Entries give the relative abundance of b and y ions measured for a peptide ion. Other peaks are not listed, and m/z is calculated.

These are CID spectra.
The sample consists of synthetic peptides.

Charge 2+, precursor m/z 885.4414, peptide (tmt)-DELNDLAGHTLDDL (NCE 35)
345.197 3 b1
474.240 3 b2
576.288 3 y5
587.324 3 b3
597.801 13 b9 2+
648.825 26 y12 2+
701.367 5 b4
704.867 9 b11 2+
713.346 7 y6
762.381 30 b12 2+
770.368 16 y7
816.394 29 b5
819.894 100 b13 2+
841.405 9 y8
929.478 15 b6
954.489 7 y9
1000.515 28 b7
1057.536 21 b8
1069.516 2 y10
1183.559 2 y11
1194.595 10 b9
1296.643 2 y12
1425.686 1 y13

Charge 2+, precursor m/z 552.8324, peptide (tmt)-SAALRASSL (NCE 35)
219.134 23 y2
306.166 4 y3
317.202 22 b1
323.698 2 y6 2+
359.216 16 y7 2+
364.734 87 b5 2+
377.203 21 y4
388.239 32 b2
394.735 5 y8 2+
400.253 19 b6 2+
443.769 69 b7 2+
459.276 70 b3
487.285 100 b8 2+
533.304 15 y5
572.361 60 b4
646.388 13 y6
717.425 24 y7
728.462 5 b5
788.462 59 y8
799.499 3 b6
886.531 7 b7

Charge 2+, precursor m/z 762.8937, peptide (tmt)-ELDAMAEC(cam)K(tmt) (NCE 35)
359.213 20 b1
376.276 10 y1
472.297 10 b2
536.306 27 y2
587.324 100 b3
658.361 22 b4
665.349 16 y3
736.386 29 y4
789.401 20 b5
860.439 14 b6
867.427 18 y5
938.464 92 y6
989.481 18 b7
1053.491 18 y7
1149.512 4 b8
1166.575 18 y8

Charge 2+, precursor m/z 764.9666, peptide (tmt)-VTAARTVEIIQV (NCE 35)
246.145 1 y2
329.239 3 b1
430.286 1 b2
464.793 1 b7 2+
501.323 1 b3
529.314 20 b8 2+
572.361 3 b4
585.856 23 b9 2+
600.851 3 y11 2+
601.356 2 y5
642.398 41 b10 2+
700.424 2 y6
706.427 100 b11 2+
728.462 2 b5
928.578 2 b7
957.573 1 y8
1028.610 2 y9
1057.620 6 b8
1099.647 2 y10
1170.704 10 b9
1200.695 10 y11
1283.788 15 b10

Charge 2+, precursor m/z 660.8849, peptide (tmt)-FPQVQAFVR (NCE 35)
377.239 32 b1
421.256 1 y3
472.769 2 y8 2+
492.293 1 y4
602.350 6 b3
620.352 3 y5
701.418 4 b4
719.420 3 y6
829.477 6 b5
847.478 2 y7
900.514 8 b6
944.531 100 y8
1047.583 7 b7
1146.651 8 b8

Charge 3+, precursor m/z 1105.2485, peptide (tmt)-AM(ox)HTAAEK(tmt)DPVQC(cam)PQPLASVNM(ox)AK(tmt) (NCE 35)
708.391 4 y4
715.379 100 b9 2+
780.907 9 y12 2+
813.440 13 b11 2+
877.469 13 b12 2+
894.492 13 y6
942.997 17 y15 2+
957.466 26 b7
965.529 9 y7
1070.040 100 b15 2+
1078.613 35 y8
1175.666 35 y9
1179.140 9 y17 2+
1210.627 17 b18 2+
1279.180 4 y19 2+
1314.724 9 b8
1400.777 30 y11
1429.751 13 b9
1434.216 4 b22 2+
1560.807 9 y12
1625.872 4 b11
1884.987 26 y15

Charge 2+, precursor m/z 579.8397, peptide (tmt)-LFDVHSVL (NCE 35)
421.242 45 b5 2+
455.261 62 y4
464.758 100 b6 2+
514.292 32 b7 2+
554.330 29 y5
605.350 66 b3
704.418 21 b4
841.477 11 b5
928.509 1 b6

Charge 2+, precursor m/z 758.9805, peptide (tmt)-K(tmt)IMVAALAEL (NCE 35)
501.333 15 b5 2+
536.851 41 b6 2+
587.340 3 y6
593.393 81 b7 2+
628.912 65 b8 2+
686.408 2 y7
693.433 100 b9 2+
700.512 1 b2
831.553 2 b3
930.621 5 b4
1001.658 4 b5
1072.695 6 b6
1185.779 3 b7
1256.817 3 b8

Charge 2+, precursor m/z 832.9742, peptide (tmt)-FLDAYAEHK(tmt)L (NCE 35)
377.239 15 b1
489.360 18 y2
490.323 15 b2
495.285 3 y6 2+
588.317 2 y8 2+
605.350 100 b3
626.419 36 y3
644.859 2 y9 2+
676.387 19 b4
755.461 22 y4
767.427 81 b9 2+
826.498 10 y5
839.450 11 b5
910.487 14 b6
989.562 16 y6
1039.530 32 b7
1060.599 83 y7
1175.626 19 y8
1176.589 18 b8
1288.710 14 y9

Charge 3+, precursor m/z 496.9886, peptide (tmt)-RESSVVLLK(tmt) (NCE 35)
193.639 2 b1 2+
245.184 5 y2 2+
258.161 6 b2 2+
301.677 6 b3 2+
345.193 23 b4 2+
351.260 1 y4 2+
376.276 100 y1
386.271 7 b1
394.727 38 b5 2+
400.794 2 y5 2+
444.261 83 b6 2+
487.826 16 y7 2+
489.360 92 y2
500.803 20 b7 2+
515.314 3 b2
557.345 49 b8 2+
602.346 63 b3
689.378 3 b4
701.512 22 y4
788.446 17 b5
800.581 5 y5
887.515 14 b6
974.645 3 y7
1000.599 5 b7
1113.683 2 b8

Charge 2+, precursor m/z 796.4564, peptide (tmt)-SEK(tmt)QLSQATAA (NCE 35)
317.202 1 b1
446.245 4 b2
522.826 7 b5 2+
566.342 11 b6 2+
630.372 49 b7 2+
665.890 79 b8 2+
716.414 100 b9 2+
751.933 74 b10 2+
803.503 2 b3
931.561 4 b4
1044.645 7 b5
1131.677 6 b6
1146.668 4 y9
1259.736 2 b7
1275.711 2 y10
1330.773 2 b8

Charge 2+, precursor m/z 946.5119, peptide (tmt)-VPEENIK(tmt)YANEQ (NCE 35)
329.239 32 b1
390.162 1 y3
461.199 1 y4
555.334 8 b3
624.262 2 y5
634.884 15 b7 2+
684.377 8 b4
716.416 11 b8 2+
751.935 22 b9 2+
782.396 27 y11 2+
798.419 7 b5
808.956 25 b10 2+
873.477 87 b11 2+
911.504 8 b6
981.520 15 y6
1094.604 3 y7
1208.647 12 y8
1268.761 6 b7
1337.690 9 y9
1431.825 2 b8
1466.732 1 y10
1502.862 1 b9
1563.785 100 y11

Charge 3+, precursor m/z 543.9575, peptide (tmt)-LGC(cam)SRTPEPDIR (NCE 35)
175.119 1 y1
288.203 28 y2
500.283 1 y4
565.795 4 b8 2+
671.835 100 b10 2+
728.377 1 b11 2+